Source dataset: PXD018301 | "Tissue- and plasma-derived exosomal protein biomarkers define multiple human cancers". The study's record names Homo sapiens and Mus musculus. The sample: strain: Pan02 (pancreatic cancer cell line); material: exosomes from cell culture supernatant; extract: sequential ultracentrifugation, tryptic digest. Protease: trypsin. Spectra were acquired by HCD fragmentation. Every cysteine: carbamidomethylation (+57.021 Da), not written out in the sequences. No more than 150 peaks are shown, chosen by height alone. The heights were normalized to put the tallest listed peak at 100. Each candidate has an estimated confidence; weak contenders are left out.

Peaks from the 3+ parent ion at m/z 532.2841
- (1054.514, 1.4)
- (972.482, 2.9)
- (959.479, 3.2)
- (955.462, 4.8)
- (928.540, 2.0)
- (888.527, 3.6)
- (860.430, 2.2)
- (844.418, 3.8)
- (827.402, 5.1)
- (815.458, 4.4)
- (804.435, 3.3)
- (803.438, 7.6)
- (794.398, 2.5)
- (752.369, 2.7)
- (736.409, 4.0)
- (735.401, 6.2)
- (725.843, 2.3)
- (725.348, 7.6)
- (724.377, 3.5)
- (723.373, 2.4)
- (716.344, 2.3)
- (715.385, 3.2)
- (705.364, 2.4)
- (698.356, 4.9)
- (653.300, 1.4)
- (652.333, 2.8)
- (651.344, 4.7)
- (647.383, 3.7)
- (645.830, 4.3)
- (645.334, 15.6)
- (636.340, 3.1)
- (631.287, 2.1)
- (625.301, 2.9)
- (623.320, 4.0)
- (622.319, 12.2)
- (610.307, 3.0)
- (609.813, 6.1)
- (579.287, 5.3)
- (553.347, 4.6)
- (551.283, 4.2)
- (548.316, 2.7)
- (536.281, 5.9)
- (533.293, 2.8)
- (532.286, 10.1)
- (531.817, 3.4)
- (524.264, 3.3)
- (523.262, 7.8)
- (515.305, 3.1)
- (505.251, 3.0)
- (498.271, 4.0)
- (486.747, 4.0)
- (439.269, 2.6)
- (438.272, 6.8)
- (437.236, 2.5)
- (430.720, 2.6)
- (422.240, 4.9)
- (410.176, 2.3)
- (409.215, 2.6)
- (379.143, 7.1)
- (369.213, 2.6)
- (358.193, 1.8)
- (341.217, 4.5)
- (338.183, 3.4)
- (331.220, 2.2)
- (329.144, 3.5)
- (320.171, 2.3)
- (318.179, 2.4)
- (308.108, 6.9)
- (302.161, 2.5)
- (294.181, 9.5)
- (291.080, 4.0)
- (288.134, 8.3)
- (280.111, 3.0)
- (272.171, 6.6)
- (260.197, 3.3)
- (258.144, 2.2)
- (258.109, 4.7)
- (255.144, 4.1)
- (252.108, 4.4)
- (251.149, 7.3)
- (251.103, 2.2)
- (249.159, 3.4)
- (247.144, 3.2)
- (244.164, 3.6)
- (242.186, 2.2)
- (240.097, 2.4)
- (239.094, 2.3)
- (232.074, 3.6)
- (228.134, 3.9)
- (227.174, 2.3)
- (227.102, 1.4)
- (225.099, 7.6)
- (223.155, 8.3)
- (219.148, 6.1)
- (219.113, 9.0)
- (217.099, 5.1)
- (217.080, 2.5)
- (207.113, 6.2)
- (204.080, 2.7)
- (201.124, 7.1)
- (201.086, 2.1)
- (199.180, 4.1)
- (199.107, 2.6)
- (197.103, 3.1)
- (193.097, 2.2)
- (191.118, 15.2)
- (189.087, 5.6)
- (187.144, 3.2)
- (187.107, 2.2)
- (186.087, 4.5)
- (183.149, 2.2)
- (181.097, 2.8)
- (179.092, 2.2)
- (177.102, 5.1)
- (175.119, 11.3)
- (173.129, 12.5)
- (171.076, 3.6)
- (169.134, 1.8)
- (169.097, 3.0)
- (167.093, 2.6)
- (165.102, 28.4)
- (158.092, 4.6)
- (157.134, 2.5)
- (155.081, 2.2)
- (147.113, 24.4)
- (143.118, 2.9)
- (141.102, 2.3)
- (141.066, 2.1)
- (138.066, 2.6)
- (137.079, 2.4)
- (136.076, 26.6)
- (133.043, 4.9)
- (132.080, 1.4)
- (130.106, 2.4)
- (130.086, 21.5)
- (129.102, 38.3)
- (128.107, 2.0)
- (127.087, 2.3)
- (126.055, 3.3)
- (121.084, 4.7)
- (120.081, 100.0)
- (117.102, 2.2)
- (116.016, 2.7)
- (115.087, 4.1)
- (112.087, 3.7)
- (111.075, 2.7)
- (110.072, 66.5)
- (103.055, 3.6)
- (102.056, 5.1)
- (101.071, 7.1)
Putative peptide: LSHNAISHIAEGAFK
How sure: firm
Elemental formula: C71H111N21O21; Calculated mass: 1593.8263 Da; Precursor error: +2.6 ppm; Matched intensity: 43%; Backbone bonds with an ion: 11 of 14; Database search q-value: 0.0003; Species: Mus musculus; Measured neutral mass: 1593.830 Da; Order taken from the database: L1-S2, N4-A5, G12-A13
Peak annotations: 102.056 imm(E) | 110.072 imm(H) | 111.075 imm(H) M+1 | 120.081 imm(F) | 121.084 imm(F) M+1 | 129.102 y1-H2O | 130.086 y1-NH3 | 130.106 y1-H2O M+1 | 147.113 y1 | 173.129 a2 | 201.124 b2 | 240.097 int. AEG-H2O | 258.109 int. AEG | 294.181 y2 | 320.171 b3-H2O | 329.144 int. AEGA | 338.183 b3 | 410.176 int. SHNA | 422.240 y4 | 430.720 b8²⁺ | 505.251 b5-H2O | 523.262 b5 | 524.264 b5 M+1 | 532.286 prec³⁺ | 551.283 y5 | 622.319 y6 | 623.320 y6 M+1 | 636.340 b6 | 705.364 b7-H2O | 723.373 b7 | 735.401 y7 | 736.409 y7 M+1 | 860.430 b8